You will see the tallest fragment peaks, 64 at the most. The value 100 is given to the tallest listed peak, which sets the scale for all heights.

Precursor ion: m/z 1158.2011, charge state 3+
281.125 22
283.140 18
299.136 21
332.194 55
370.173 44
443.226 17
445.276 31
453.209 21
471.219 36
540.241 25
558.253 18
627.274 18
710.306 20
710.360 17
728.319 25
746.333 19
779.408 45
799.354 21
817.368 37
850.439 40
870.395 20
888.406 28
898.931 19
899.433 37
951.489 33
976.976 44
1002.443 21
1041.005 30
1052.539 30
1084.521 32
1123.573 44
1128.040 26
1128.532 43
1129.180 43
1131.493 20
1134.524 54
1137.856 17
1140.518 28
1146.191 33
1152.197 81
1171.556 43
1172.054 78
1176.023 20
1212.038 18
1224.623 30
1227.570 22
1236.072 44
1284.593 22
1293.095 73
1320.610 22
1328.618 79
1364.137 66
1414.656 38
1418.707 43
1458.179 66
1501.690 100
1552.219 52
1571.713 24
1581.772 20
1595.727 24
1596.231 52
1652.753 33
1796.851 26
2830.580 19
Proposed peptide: APNSTSSTAANESSSGAGVNTYGHTATTAGNYLGQK
P(correct): 99%
Error: +1.2 ppm
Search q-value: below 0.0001
Order taken from the database: G16-A17, G18-V19, N20-T21, G23-H24, G30-Y32, G34-K36
Annotated peaks: 332.194 y3 | 445.276 y4 | 779.408 y7 | 850.439 y8 | 951.489 y9 | 1052.539 y10 | 1123.573 y11 | 1224.623 y12 | 1418.707 y14 | 1581.772 y15 | 1796.851 y17 | 898.931 y17^2 | 976.976 y19^2 | 1041.005 y21^2 | 1084.521 y22^2 | 1128.040 y23^2 | 1171.556 y24^2 | 1236.072 y25^2 | 1293.095 y26^2 | 1328.618 y27^2 | 1364.137 y28^2 | 1414.656 y29^2 | 1458.179 y30^2 | 1501.690 y31^2 | 1552.219 y32^2 | 1595.727 y33^2 | 1652.753 y34^2 | 1134.524 y35^3 | 283.140 b3 | 370.173 b4 | 471.219 b5 | 558.253 b6 | 746.333 b8 | 817.368 b9 | 888.406 b10 | 1002.443 b11 | 1131.493 b12 | 1227.570 y25-17^2 | 1284.593 y26-17^2 | 453.209 b5-18 | 540.241 b6-18 | 627.274 b7-18 | 728.319 b8-18 | 799.354 b9-18 | 870.395 b10-18 | 443.226 a5 | 1152.197 precursor-18^3 | 281.125 internal PNS-18 | 299.136 internal PNS | 899.433 y17^2 M+1 | 1128.532 y23^2 M+1 | 1172.054 y24^2 M+1 | 1596.231 y33^2 M+1

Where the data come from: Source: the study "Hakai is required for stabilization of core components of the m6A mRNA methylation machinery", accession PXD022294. This sample is of Drosophila melanogaster origin. The sample: strain: S2R+; material: cells; genotype: control knockdown (lacZ dsRNA). Digested with trypsin. Acquired on Q Exactive Plus with HCD.